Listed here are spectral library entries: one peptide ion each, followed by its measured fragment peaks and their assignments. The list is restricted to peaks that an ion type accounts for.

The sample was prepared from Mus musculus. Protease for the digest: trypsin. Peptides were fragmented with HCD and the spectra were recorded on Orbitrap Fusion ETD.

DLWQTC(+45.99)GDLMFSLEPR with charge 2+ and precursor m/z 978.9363
120.08 313 imm(F)
159.09 999 imm(W)
175.12 258 y1
201.12 350 a2
229.12 157 b2
255.14 164 y2-17
272.17 605 y2
315.15 174 internal WQ
415.20 208 b3
601.33 333 y5
644.31 156 b5
748.40 459 y6
879.44 324 y7
992.53 329 y8
1164.58 533 y10
1313.58 693 y11
1414.62 875 y12
1525.63 219 y13-17
Estimated probability: 0.99

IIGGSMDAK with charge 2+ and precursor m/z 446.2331
129.10 404 y1-18
130.09 133 y1-17
143.12 64 internal IG-28
147.11 225 y1
171.11 69 internal IG
199.18 663 a2
200.14 59 y2-18
201.12 69 y2-17
202.08 42 internal GGS
218.15 311 y2
227.18 64 b2
315.17 49 y3-18
333.18 213 y3
334.11 47 internal SMD
410.25 37 b5-18
428.25 372 b5
464.22 96 y4
551.25 59 y5
608.28 75 y6
647.29 62 y7-18
665.29 999 y7
778.38 254 y8
Estimated probability: 0.99

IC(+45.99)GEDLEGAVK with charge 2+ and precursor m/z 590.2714
129.10 719 y1-18
130.09 379 y1-17
147.11 644 y1
228.13 118 internal GAV
235.09 750 a2
246.18 144 y2
374.24 498 y4
485.27 126 y5-18
503.29 173 y5
598.36 255 y6-18
616.37 229 y6
731.40 364 y7
860.43 126 y8
917.46 999 y9
1066.46 938 y10
Estimated probability: 0.99